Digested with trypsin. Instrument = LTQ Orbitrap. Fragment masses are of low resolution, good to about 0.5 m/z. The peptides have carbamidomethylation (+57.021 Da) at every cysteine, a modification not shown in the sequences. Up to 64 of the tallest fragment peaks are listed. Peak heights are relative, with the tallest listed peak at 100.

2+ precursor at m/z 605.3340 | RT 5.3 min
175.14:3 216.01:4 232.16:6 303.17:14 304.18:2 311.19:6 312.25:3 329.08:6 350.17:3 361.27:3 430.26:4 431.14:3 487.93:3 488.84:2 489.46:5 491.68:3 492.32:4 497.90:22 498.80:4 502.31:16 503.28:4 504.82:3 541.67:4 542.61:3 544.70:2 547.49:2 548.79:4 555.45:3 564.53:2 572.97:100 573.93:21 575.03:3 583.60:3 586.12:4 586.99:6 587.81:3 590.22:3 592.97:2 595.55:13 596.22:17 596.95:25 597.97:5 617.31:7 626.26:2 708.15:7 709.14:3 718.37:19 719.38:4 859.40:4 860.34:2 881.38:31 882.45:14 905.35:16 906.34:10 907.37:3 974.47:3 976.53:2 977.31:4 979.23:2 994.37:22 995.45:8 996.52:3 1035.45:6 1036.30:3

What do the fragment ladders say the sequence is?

The precursor sits at m/z 605.3340 with charge 2+, so the neutral mass is 1208.653 Da.

y series from the C-terminal end, starting value H2O + H+ (19.018):
y1 175.14: +156.12 = R
y2 303.17: +128.03 = K/Q
y4 502.31: +199.14 = possibly A + K/Q
y5 617.31: +115.00 = D
y6 718.37: +101.06 = T
y7 881.38: +163.01 = Y
y8 994.37: +112.99 = L/I
MH+ minus the last y ion: 215.29 = possibly K/Q + S, or N + T

From the N-terminus, the b series, with one proton (1.007) as its origin:
b2 216.01: +215.00 = possibly K/Q + S, or N + T
b3 329.08: +113.07 = L/I
b4 492.32: +163.24 = Y
b? 1035.45: +543.13 = a stretch of undetermined residues
Whole peptide (MH+, less water) minus the last b ion: 156.20 = R

What the steps support is {215.00}LYTD{199.14}(K/Q)R; they leave the rest open. Each L may be isoleucine.

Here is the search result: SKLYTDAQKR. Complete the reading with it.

215.00: SK, 215.127 by calculation
199.14: AQ, 199.096 by calculation
Its calculated mass is 1208.651 Da, and the precursor gives 1208.653.

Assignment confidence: 0.99
Labelled peaks: 175.14: y1; 303.17: y2; 502.31: y4; 617.31: y5; 718.37: y6; 881.38: y7; 994.37: y8; 497.90: y8++; 216.01: b2; 329.08: b3; 492.32: b4; 1035.45: b9; 976.53: y8-H2O; 311.19: b3-H2O; 596.22: prec-H2O++; 503.28: y4 iso1; 719.38: y6 iso1; 882.45: y7 iso1; 995.45: y8 iso1; 1036.30: b9 iso1